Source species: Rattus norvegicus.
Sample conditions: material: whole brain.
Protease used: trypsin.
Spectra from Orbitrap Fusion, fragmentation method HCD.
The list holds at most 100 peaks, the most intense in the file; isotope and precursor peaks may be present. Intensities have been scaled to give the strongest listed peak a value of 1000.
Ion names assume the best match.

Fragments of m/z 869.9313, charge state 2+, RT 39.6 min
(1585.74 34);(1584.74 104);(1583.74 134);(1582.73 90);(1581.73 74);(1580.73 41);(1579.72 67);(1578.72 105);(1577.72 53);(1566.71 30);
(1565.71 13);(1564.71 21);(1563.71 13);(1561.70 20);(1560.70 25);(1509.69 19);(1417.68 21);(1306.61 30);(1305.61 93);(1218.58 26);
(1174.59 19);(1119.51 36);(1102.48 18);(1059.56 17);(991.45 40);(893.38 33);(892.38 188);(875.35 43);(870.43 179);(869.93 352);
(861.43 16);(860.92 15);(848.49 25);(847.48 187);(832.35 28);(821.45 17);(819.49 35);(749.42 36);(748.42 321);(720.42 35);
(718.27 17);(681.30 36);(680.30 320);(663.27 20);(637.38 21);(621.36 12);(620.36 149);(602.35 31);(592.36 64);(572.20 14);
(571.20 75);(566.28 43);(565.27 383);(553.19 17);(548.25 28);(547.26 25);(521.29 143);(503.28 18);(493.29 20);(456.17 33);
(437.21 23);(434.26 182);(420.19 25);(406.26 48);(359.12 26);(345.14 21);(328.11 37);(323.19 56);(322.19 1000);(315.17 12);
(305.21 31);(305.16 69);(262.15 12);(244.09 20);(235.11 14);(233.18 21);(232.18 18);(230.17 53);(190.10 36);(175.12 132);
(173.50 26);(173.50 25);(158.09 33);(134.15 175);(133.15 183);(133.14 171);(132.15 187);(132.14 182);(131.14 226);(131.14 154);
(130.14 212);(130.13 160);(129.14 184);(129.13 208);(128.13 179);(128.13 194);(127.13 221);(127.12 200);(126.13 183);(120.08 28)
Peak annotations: 175.12 y1 +R, 322.19 y2 +F, 437.21 y3 +D, 565.27 y4 +Q, 680.30 y5 +D, 892.38 y7 +PD, 991.45 y8 +V, 1119.51 y9 +Q, 1218.58 y10 +V, 1305.61 y11 +S, 434.26 b1 +[TMTpro]-E, 521.29 b2 +S, 620.36 b3 +V, 748.42 b4 +Q, 847.48 b5 +V, 1059.56 b7 +PD, 1174.59 b8 +D, 1417.68 b10 +QD, 158.09 y1-NH3, 305.16 y2-NH3, 420.19 y3-NH3, 547.26 y4-H2O, 548.25 y4-NH3, 663.27 y5-NH3, 875.35 y7-NH3, 1102.48 y9-NH3, 503.28 b2-H2O, 602.35 b3-H2O, 406.26 a1, 493.29 a2, 592.36 a3, 720.42 a4, 819.49 a5, 860.92 precursor-H2O²⁺, 869.93 precursor²⁺, 244.09 internal DQ, 315.17 internal SVQ, 328.11 internal PDD, 359.12 internal DDQ, 456.17 internal PDDQ, 571.20 internal PDDQD, 718.27 internal PDDQDF, 120.08 imm(F), 305.21 intact tag, 126.13 tag reporter, 127.12 tag reporter, 127.13 tag reporter, 128.13 tag reporter, 128.13 tag reporter, 129.13 tag reporter, 129.14 tag reporter, 130.13 tag reporter, 130.14 tag reporter, 131.14 tag reporter, 131.14 tag reporter, 132.14 tag reporter, 132.15 tag reporter, 133.14 tag reporter, 133.15 tag reporter, 134.15 tag reporter, 323.19 y2 isotope, 566.28 y4 isotope, 572.20 internal PDDQD isotope, 621.36 b3 isotope, 681.30 y5 isotope, 749.42 b4 isotope, 848.49 b5 isotope, 861.43 precursor-H2O²⁺ isotope, 870.43 precursor²⁺ isotope, 893.38 y7 isotope, 1306.61 y11 isotope
Ranking:
  [TMTpro]-ESVQVPDDQDFR (confident, 99%)
Calculated mass: 1737.8494 Da; Matched intensity: 87%; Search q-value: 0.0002; Protein match: StAR-related lipid transfer domain containing 10 (Stard10, Q5BJN1); Neutral mass: 1737.848 Da